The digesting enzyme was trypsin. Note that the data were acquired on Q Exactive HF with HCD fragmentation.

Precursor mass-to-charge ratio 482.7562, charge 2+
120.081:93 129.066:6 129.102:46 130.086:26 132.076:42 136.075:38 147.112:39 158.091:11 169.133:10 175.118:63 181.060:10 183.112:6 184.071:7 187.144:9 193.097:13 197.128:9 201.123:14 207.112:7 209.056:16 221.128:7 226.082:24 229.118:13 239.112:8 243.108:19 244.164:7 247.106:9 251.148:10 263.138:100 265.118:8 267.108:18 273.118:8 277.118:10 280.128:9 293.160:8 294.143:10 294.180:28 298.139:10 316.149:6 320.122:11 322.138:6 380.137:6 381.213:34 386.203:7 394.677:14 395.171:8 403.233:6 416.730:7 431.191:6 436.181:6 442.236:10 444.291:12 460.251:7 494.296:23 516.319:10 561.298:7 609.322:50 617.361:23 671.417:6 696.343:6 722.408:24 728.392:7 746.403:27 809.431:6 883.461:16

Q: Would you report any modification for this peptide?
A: No, there is none to report.

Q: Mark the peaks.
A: 120.081 immonium F; 609.322 y5; 129.102 y1-H2O; 147.112 y1; 381.213 y3; 294.180 y2; 130.086 y1-NH3; 226.082 b2-NH3; 722.408 y6; 494.296 y4; 243.108 b2; 298.139 internal-DLS-H2O; 416.730 y7-H2O++; 316.149 internal-DLS

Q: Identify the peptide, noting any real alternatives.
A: NQIDLSFK (99%)